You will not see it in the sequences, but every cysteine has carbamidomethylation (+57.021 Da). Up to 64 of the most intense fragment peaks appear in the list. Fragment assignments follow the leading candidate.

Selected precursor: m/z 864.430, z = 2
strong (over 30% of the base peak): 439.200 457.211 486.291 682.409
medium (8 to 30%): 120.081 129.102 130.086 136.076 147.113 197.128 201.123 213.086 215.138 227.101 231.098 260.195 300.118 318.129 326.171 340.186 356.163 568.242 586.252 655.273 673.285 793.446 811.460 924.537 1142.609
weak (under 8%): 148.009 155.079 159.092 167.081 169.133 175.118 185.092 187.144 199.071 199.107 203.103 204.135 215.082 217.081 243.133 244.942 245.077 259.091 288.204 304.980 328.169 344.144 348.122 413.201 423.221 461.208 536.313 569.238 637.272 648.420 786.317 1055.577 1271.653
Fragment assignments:
* 147.113 = y1+ +K
* 260.195 = y2+ +L
* 486.291 = y4+ +PE
* 682.409 = y6+ +PV
* 811.460 = y7+ +E
* 924.537 = y8+ +L
* 1055.577 = y9+ +M
* 1142.609 = y10+ +S
* 1271.653 = y11+ +E
* 356.163 = b3+ +(pyro)-QML
* 457.211 = b4+ +T
* 586.252 = b5+ +E
* 673.285 = b6+ +S
* 129.102 = y1-H2O+
* 130.086 = y1-NH3+
* 793.446 = y7-H2O+
* 439.200 = b4-H2O+
* 568.242 = b5-H2O+
* 655.273 = b6-H2O+
* 786.317 = b7-H2O+
* 215.082 = a2+
* 328.169 = a3+
* 169.133 = PV-CO internal
* 187.144 = LT-CO internal
* 197.128 = PV internal
* 199.071 = ES-H2O internal
* 199.107 = EP-CO internal
* 203.103 = TE-CO internal
* 213.086 = TE-H2O internal
* 215.138 = LT internal
* 217.081 = ES internal
* 227.101 = EP internal
* 231.098 = TE internal
* 243.133 = LE internal
* 300.118 = TES-H2O internal
* 318.129 = TES internal
* 326.171 = EPV internal
* 340.186 = LEP internal
* 348.122 = ESM internal
* 423.221 = EPVP internal
* 461.208 = ESML internal
Possible peptides:
  (pyro)-QMLTESMLEPVPELK (confidence 99%)
Modified residues: cyclisation to pyroglutamate on the N-terminus
Monoisotopic mass: 1726.8521 Da
Order taken from the database: Q1-L3, P10-V11, P12-E13

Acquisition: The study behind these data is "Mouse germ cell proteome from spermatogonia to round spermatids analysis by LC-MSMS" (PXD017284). The origin of the sample is Mus musculus. Sample details: material: male germ cells; time: round spermatids; fraction: fraction 1. Proteolysis was carried out with trypsin. The instrument was Q Exactive HF, and the fragmentation method was HCD.